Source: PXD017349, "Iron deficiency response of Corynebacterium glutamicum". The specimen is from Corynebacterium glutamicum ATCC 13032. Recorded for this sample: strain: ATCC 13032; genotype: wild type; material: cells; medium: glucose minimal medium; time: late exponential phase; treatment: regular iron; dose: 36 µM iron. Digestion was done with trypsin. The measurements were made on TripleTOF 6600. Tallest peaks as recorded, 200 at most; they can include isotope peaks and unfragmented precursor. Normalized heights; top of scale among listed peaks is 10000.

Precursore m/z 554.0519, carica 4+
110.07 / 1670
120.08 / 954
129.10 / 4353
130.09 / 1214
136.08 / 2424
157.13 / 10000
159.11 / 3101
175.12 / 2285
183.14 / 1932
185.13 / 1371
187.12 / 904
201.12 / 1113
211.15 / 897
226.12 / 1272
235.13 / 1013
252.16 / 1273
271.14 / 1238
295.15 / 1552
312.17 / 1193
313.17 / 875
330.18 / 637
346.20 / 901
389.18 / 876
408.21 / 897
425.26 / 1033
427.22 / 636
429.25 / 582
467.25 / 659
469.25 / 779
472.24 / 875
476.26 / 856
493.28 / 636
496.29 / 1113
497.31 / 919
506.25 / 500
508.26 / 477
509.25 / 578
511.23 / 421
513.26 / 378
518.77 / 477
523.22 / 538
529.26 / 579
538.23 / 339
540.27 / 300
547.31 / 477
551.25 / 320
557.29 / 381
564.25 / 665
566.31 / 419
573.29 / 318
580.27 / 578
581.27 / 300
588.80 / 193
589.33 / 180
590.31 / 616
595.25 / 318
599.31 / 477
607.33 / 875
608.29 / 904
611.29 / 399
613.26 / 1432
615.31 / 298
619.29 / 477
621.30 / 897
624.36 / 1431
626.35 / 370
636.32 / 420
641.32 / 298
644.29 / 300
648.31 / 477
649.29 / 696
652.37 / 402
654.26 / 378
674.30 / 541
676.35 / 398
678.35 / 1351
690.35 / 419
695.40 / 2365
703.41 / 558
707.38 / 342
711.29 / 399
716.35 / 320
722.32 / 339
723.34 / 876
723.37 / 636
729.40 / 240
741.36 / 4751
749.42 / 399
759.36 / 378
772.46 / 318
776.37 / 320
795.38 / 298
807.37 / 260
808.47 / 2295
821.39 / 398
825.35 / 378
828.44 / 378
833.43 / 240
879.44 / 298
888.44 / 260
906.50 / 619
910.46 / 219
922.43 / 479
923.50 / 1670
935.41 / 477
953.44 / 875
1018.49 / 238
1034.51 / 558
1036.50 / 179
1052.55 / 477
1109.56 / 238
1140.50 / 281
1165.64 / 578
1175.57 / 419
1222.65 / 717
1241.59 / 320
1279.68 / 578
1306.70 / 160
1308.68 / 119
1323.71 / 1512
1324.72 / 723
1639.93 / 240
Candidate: ALISVYDKTGLEDLAQALHR - firm, 99%
Mods: none | Calculated mass: 2212.1852 Da | Backbone bonds with an ion: 11 of 19 | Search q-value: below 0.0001 | From protein: Bifunctional purine biosynthesis protein PurH (purH, Q8NS21) | Order taken from the database: A1-K8, L18-H19
Identified fragments: 175.12: y1, 425.26: y3, 496.29: y4, 624.36: y5, 695.40: y6, 808.47: y7, 923.50: y8, 1052.55: y9, 1165.64: y10, 1222.65: y11, 1323.71: y12, 295.15: y2-17, 607.33: y5-17, 1306.70: y12-17, 157.13: a2, 110.07: imm. H, 136.08: imm. Y, 1324.72: y12 iso1